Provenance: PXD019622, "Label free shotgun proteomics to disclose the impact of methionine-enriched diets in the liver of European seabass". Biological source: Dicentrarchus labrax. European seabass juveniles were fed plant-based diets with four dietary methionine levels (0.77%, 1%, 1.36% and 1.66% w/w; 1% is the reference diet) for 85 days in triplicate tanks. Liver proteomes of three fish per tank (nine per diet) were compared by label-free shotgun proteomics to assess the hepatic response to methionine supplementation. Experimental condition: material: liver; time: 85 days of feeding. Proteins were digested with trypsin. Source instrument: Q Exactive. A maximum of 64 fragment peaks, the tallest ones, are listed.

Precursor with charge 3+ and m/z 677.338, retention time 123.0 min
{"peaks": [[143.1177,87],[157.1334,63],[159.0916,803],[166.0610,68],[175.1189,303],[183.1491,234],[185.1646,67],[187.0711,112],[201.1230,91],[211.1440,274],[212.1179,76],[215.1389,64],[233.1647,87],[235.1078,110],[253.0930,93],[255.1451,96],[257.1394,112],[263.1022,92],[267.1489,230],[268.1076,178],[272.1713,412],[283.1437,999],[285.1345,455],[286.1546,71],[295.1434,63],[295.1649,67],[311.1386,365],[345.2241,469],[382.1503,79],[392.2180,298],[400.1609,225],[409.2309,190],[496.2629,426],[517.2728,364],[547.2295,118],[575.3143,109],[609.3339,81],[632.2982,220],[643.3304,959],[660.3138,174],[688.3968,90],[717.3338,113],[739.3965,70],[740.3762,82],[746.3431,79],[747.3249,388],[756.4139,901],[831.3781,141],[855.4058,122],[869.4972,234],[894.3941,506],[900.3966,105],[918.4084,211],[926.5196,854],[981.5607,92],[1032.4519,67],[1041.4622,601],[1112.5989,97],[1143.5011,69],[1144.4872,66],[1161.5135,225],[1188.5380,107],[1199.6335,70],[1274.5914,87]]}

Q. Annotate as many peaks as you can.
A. y5 = 643.33, y6 = 756.41, y8 = 926.52, immonium W = 159.09, b2 = 285.13, y4 = 496.26, y2 = 272.17, y1 = 175.12, y7 = 869.50, b10 = 1161.51, b3 = 400.16, b8 = 918.41, y3 = 409.23, b5 = 660.31, b7 = 831.38, b4 = 547.23, b6 = 717.33, a2 = 257.14, int FS = 235.11, b8-18 = 900.40, y9 = 1112.60, y2-17 = 255.15, int HD = 253.09, int DF = 263.10, b11 = 1274.59, b3-18 = 382.15, y10 = 1199.63, b10-18 = 1143.50, b10-17 = 1144.49

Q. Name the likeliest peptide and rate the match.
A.
  FHDFLGNSWGILFSHPR [confident, 99%]
Probable co-eluting peptide: HTSYISGPWFDMYLSAR (3+, m/z 677.65): y5 = 609.33, y6 = 740.38, b7 = 746.34, y7 = 855.41